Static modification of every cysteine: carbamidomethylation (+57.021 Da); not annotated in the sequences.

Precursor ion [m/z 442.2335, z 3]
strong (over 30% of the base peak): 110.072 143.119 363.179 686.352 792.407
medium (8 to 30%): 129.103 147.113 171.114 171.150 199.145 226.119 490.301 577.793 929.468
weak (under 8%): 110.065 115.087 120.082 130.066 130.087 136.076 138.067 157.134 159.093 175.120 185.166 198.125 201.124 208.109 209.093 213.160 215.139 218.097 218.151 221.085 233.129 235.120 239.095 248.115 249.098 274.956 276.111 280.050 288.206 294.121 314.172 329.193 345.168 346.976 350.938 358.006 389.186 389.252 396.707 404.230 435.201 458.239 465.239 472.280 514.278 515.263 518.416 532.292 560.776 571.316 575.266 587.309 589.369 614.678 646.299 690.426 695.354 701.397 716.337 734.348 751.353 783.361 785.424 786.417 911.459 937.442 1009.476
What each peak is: 147.113 (y1 +K), 218.151 (y2 +A), 404.230 (y3 +W), 532.292 (y4 +Q), 695.354 (y5 +Y), 792.407 (y6 +P), 396.707 (y6²⁺), 929.468 (y7 +H), 465.239 (y7²⁺), 577.793 (y9²⁺ +PQ), 171.114 (b2 +AV), 129.103 (y1-H2O), 130.087 (y1-NH3), 201.124 (y2-NH3), 514.278 (y4-H2O), 143.119 (a2), 198.125 (int(PQ-CO)), 226.119 (int(PQ)), 235.120 (int(HP)), 363.179 (int(PQH)), 389.186 (int(PYQ)), 575.266 (int(PYQW)), 646.299 (int(PYQWA)), 751.353 (int(PQHPYQ)), 110.072 (imm(H)), 136.076 (imm(Y)), 159.093 (imm(W))
Assignment: AVPQHPYQWAK
How sure: 99%
Chemical formula: C63H89N17O15 | Monoisotopic mass: 1323.6724 Da | Intensity explained: 66% | From protein: Nuclear factor of activated T-cells, cytoplasmic 1 (NFATC1, O95644) | Location: 388-398

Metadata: Species of origin: Homo sapiens. Fragment ions were generated by HCD.